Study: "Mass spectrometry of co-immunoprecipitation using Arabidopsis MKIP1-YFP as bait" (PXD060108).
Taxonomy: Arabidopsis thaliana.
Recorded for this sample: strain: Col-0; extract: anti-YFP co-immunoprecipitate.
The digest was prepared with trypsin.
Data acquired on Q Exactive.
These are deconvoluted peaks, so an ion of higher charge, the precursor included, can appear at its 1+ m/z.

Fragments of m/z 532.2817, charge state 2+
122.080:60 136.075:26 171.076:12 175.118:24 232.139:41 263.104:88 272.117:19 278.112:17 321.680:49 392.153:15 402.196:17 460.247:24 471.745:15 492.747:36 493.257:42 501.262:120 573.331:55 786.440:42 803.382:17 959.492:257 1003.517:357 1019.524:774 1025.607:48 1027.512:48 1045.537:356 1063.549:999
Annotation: 136.075 (imm(Y)), 175.118 (y1), 232.139 (y2), 278.112 (b2), 392.153 (b3), 460.247 (y4), 573.331 (y5), 786.440 (y7), 1063.549 (precursor)
Putative peptide: YNNVLLDGR (prob. 90%)
Mods: none; Formula: C46H74N14O15; Theoretical neutral mass: 1062.5458 Da; Precursor mass error: +2.9 ppm; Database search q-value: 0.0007; Neutral mass: 1062.549 Da; Order taken from the database: Y1-N2, L6-D7